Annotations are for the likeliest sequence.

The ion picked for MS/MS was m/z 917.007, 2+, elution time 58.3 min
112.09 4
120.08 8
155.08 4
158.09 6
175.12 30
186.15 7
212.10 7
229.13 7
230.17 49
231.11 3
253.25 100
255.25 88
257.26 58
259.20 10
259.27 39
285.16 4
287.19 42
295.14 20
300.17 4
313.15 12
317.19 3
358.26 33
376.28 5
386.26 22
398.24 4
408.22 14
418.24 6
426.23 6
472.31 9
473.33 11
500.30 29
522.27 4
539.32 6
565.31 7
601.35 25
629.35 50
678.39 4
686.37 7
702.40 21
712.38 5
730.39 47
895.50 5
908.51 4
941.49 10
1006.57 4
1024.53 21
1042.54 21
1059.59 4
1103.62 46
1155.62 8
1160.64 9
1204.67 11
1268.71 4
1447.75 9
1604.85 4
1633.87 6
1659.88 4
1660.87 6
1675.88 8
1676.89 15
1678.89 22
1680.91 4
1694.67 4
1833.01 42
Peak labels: 112.09 (immonium R-NH3), 120.08 (immonium F), 155.08 (internal PG), 158.09 (y1-NH3+), 175.12 (y1+), 212.10 (internal PGG), 229.13 (y2-NH3+), 230.17 (whole tag), 259.20 (a1+), 287.19 (b1+), 300.17 (y3-NH3+), 313.15 (internal TPGG), 317.19 (y3+), 358.26 (a2+), 386.26 (b2+), 418.24 (y4+), 426.23 (internal PGGTI), 472.31 (a3+), 500.30 (b3+), 539.32 (internal PGGTIL), 565.31 (y5+), 601.35 (a4+), 629.35 (b4+), 678.39 (y6+), 702.40 (a5+), 712.38 (b5-H2O+), 730.39 (b5+), 941.49 (b8+), 1006.57 (y10+), 1024.53 (b9-H2O+), 1042.54 (b9+), 1103.62 (y11+), 1155.62 (b10+), 1204.67 (y12+), 1268.71 (b11+), 1447.75 (y14+), 1833.01 (parent+)
Leading candidate: [TMT6plex]-GVNETPGGTILFTAAR
Probability: 99%
Not ruled out: none
Chemical formula: C78[13C]4H134N21[15N]O25; Calculated monoisotopic mass: 1831.9995 Da; Bonds covered: 13 of 15; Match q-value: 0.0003; Precursor neutral mass: 1831.999 Da

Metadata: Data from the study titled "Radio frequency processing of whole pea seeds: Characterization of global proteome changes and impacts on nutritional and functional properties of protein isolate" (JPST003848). Taxonomy: Lathyrus oleraceus subsp. oleraceus. Sample conditions: material: seed protein isolate. The protease here was trypsin. MS used: Q Exactive.